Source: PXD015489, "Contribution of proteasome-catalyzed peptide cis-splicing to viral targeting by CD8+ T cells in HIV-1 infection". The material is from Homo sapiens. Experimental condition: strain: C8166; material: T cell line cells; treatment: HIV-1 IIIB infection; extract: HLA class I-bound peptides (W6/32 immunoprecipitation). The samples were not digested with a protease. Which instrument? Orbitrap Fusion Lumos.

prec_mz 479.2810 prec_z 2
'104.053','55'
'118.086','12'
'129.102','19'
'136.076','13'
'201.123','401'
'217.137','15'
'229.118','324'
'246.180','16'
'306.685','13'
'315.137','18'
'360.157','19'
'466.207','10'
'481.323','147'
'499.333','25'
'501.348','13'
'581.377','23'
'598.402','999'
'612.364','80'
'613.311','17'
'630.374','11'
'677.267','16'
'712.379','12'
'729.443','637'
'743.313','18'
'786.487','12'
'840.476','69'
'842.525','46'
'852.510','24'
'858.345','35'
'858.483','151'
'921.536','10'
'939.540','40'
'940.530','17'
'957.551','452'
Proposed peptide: DLMPRVKV
Confidence: 0.99
Precursor error: -0.3 ppm; Cleavages seen: 7 of 7; From protein: Exosome RNA helicase MTR4 (MTREX, P42285); Residues: 94-101; Residues the ladder does not order: none
Interpreted peaks: 118.09 -> y1 | 246.18 -> y2 | 501.35 -> y4 | 598.40 -> y5 | 729.44 -> y6 | 842.53 -> y7 | 229.12 -> b2 | 360.16 -> b3 | 613.31 -> b5 | 712.38 -> b6 | 840.48 -> b7 | 581.38 -> y5-NH3 | 201.12 -> a2 | 957.55 -> prec | 481.32 -> int. PRVK | 104.05 -> immonium M